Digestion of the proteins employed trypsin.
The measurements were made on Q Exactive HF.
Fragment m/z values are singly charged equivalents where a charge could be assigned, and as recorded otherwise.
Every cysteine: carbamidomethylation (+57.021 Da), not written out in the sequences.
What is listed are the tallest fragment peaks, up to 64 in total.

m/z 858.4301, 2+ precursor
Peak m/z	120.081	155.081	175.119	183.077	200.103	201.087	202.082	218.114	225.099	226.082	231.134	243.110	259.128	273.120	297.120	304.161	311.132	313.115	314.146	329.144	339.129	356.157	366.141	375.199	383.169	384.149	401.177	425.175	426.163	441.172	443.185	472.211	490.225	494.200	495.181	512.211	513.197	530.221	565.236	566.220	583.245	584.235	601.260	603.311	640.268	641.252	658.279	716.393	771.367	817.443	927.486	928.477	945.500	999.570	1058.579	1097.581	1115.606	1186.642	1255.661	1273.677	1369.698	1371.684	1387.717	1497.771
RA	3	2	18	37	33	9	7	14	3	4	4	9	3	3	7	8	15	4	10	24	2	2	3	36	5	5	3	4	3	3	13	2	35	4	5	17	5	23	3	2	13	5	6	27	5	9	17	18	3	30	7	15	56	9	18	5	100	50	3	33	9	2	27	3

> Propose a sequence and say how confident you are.
[Acetyl]-SAQNSAGIQTLLDAER
Posterior probability: 0.99
Not ruled out: n/a

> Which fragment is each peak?
175.12 is y1; 304.16 is y2; 375.20 is y3; 490.23 is y4; 603.31 is y5; 716.39 is y6; 817.44 is y7; 945.50 is y8; 1058.58 is y9; 1115.61 is y10; 1186.64 is y11; 1273.68 is y12; 1387.72 is y13; 201.09 is b2; 329.14 is b3; 443.19 is b4; 530.22 is b5; 601.26 is b6; 658.28 is b7; 771.37 is b8; 472.21 is y4-H2O; 927.49 is y8-H2O; 928.48 is y8-NH3; 1255.66 is y12-H2O; 1369.70 is y13-H2O; 1497.77 is y14-H2O; 183.08 is b2-H2O; 311.13 is b3-H2O; 425.18 is b4-H2O; 426.16 is b4-NH3; 512.21 is b5-H2O; 513.20 is b5-NH3; 583.25 is b6-H2O; 584.24 is b6-NH3; 640.27 is b7-H2O; 641.25 is b7-NH3; 200.10 is int. AQ; 202.08 is int. NS; 243.11 is int. QN; 273.12 is int. NSA; 314.15 is int. AQN; 401.18 is int. AQNS

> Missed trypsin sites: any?
The peptide contains none.

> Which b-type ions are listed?
b2, b3, b4, b5, b6, b7 and b8.